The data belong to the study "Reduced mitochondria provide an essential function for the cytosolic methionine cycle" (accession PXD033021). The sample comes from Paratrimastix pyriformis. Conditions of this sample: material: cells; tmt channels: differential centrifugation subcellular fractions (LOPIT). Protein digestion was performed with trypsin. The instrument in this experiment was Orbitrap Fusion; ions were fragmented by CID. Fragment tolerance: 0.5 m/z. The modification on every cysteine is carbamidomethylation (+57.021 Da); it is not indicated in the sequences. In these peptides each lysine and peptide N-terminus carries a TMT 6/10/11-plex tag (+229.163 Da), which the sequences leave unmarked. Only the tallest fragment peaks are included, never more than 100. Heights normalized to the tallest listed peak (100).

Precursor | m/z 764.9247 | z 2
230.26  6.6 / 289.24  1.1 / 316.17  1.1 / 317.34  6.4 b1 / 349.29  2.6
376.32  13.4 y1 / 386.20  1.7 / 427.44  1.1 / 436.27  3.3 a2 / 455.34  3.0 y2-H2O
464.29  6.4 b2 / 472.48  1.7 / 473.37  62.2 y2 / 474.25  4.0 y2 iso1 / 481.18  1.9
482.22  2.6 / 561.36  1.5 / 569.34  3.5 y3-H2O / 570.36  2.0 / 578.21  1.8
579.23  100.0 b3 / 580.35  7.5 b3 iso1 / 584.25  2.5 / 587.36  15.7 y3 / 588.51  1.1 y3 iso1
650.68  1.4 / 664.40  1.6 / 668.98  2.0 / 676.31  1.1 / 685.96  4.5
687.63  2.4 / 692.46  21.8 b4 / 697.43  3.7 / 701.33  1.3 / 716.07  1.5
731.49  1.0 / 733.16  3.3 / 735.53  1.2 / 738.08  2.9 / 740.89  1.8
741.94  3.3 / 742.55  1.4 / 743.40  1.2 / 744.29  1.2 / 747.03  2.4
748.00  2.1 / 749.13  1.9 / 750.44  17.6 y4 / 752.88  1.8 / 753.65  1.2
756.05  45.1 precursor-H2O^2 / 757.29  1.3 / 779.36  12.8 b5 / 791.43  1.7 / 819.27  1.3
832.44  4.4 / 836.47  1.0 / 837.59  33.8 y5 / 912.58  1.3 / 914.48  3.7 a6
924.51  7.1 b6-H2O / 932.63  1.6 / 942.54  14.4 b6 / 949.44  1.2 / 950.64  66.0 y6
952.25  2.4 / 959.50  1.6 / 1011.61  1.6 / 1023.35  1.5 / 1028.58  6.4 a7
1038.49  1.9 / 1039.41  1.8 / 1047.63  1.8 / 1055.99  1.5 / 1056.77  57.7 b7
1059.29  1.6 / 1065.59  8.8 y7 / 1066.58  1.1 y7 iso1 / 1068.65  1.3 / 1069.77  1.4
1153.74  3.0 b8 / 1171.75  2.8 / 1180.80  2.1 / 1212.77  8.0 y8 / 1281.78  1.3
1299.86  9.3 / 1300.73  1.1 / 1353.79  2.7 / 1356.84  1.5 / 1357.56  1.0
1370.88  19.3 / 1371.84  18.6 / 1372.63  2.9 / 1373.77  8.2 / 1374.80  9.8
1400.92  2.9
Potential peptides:
  SFDISYNPK, very high
Modifications: only the fixed ones
Chemical formula: C65[13C]8H111N13[15N]2O20
Precursor mass error: +0.6 ppm
Cleavages seen: 8 of 8
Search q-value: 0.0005
Observed mass: 1527.835 Da